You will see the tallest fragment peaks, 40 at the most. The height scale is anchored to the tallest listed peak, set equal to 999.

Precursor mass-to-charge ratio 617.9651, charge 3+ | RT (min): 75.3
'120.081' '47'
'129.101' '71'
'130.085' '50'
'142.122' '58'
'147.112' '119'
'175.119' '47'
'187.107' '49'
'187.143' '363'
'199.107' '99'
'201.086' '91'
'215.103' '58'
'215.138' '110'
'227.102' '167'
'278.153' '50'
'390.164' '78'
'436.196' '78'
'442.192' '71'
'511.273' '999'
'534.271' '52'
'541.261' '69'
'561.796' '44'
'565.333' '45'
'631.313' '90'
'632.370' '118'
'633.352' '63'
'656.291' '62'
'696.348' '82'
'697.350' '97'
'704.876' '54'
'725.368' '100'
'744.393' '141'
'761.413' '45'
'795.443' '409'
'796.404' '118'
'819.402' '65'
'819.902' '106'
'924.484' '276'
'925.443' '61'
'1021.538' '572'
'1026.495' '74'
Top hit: VDPDTGAVATEAC[+57.0215]ASFLK
Confidence: 90%
Modifications: carbamidomethylation on C13; Calculated mass: 1850.8720 Da; Mass error: +0.8 ppm; Share of listed intensity explained: 19%; Bonds covered: 8 of 17; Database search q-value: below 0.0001; Protein: Uncharacterized protein (TGME49_206480, A0A125YZ97); Order taken from the database: V1-D2, P3-A7, V8-A9, A14-L17
Peak assignments: y1 = 147.112 | y7 = 796.404 | y16²⁺ M+1 = 819.902 | y6 = 725.368 | y9 = 1026.495 | y1-H2O = 129.101 | y16²⁺ = 819.402 | b7 = 656.291 | y8 = 925.443 | b2 = 215.103 | y1-NH3 = 130.085 | a2 = 187.107 | imm(F) = 120.081 | y5 = 565.333

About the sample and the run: The biological material was derived from Toxoplasma gondii ME49. Conditions of this sample: strain: ME49; extract: in-gel tryptic digest. Proteolysis was carried out with trypsin. Source instrument: Orbitrap Eclipse.